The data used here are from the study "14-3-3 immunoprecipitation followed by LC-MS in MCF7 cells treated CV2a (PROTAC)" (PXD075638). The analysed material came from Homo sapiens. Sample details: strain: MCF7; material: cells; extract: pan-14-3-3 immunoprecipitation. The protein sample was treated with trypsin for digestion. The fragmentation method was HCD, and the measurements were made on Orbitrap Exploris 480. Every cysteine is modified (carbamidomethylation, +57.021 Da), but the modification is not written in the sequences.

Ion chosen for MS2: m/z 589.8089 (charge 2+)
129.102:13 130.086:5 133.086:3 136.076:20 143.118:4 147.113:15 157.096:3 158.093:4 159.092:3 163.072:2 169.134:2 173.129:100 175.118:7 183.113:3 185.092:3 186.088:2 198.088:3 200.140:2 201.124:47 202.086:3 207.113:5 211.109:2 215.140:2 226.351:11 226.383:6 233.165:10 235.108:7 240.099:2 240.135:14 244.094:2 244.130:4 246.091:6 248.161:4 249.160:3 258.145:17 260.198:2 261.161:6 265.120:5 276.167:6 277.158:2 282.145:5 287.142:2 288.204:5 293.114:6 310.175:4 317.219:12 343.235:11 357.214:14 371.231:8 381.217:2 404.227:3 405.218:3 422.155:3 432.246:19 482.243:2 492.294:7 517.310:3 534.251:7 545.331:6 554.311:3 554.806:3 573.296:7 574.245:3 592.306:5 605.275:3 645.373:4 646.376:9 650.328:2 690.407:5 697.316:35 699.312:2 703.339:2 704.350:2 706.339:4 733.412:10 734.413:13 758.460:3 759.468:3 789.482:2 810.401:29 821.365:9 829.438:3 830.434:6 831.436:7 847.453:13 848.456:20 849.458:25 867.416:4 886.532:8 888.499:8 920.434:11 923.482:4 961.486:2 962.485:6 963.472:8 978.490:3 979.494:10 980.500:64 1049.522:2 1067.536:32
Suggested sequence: SLMNSTIN[Deamidated]GIK (prob. 0.99)
Modifications: deamidation on N8; Molecular formula: C49H87N13O18S; Error: +1.7 ppm; Bonds covered: 9 of 10; Protein match: Unconventional myosin-Vc (MYO5C, Q9NQX4); Residues the ladder does not order: S1-L2
Ion assignments: y1-H2O (129.102), y1-NH3 (130.086), y1 (147.113), a2 (173.129), b2-H2O (183.113), b2 (201.124), y2 (260.198), y3 (317.219), y4 (432.246), y5 (545.331), y6 (646.376), y7 (733.412), y8-H2O (829.438), y8-NH3 (830.434), y8 (847.453), y9 (978.490)